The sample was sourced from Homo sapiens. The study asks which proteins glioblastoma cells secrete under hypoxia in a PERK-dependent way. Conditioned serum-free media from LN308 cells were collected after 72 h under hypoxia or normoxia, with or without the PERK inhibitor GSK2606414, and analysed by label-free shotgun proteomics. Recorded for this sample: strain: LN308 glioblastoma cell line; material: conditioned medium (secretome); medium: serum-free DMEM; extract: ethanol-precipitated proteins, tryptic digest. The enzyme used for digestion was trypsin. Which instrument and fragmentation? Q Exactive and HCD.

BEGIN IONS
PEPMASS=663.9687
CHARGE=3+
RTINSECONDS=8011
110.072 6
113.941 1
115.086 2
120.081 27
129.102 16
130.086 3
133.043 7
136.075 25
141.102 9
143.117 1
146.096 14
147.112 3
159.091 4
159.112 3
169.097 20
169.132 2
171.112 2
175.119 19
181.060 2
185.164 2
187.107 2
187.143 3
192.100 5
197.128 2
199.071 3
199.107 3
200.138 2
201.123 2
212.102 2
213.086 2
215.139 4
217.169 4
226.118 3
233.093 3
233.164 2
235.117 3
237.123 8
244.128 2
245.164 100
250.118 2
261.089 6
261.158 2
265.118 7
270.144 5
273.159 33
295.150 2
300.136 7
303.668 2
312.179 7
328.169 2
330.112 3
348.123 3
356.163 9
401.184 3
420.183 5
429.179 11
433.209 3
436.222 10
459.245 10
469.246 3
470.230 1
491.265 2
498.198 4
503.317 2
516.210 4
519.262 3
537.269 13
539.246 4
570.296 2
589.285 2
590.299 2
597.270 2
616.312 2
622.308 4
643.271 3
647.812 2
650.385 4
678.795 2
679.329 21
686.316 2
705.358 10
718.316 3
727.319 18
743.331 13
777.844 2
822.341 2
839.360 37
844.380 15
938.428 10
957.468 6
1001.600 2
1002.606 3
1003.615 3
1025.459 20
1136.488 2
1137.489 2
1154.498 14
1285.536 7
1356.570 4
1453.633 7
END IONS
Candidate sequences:
* (+26)-FVYTPAMESVC(cam)GYFHR (0.85)
* anything else (0.15)
Calculated monoisotopic mass: 1988.8913 Da; Error: -3.5 ppm; Share of listed intensity explained: 77%; Bond coverage: 14 of 15; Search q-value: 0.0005; From protein: Metalloproteinase inhibitor 1 (TIMP1, P01033); Protein positions: 83-98; Species: Homo sapiens; Neutral mass: 1988.884 Da; Residues the ladder does not order: F1-V2
Labelled peaks:
110.072,immonium H
120.081,immonium F
133.043,immonium C(cam)
136.075,immonium Y
141.102,internal-PA-CO
146.096,a1
159.112,internal-SV-CO
169.097,internal-PA
171.112,internal-TP-CO
175.119,y1
187.107,internal-SV
199.107,internal-TP
233.093,internal-ME-CO
237.123,internal-YT-CO
245.164,a2
261.089,internal-ME
265.118,internal-YT
270.144,internal-TPA
273.159,b2
295.150,y2-NH3
300.136,internal-PAM
312.179,y2
330.112,internal-MES-H2O
348.123,internal-MES
401.184,internal-TPAM
420.183,y6++
429.179,internal-PAME
433.209,internal-YTPA
436.222,b3
459.245,y3
516.210,internal-PAMES
519.262,b4-H2O
537.269,b4
616.312,b5-H2O
622.308,y4
643.271,y10++
678.795,y11++
679.329,y5
705.358,b6
718.316,y12-H2O++
727.319,y12++
777.844,y13++
839.360,y6
938.428,y7
1025.459,y8
1136.488,y9-H2O
1137.489,y9-H2O isotope
1154.498,y9
1285.536,y10
1356.570,y11
1453.633,y12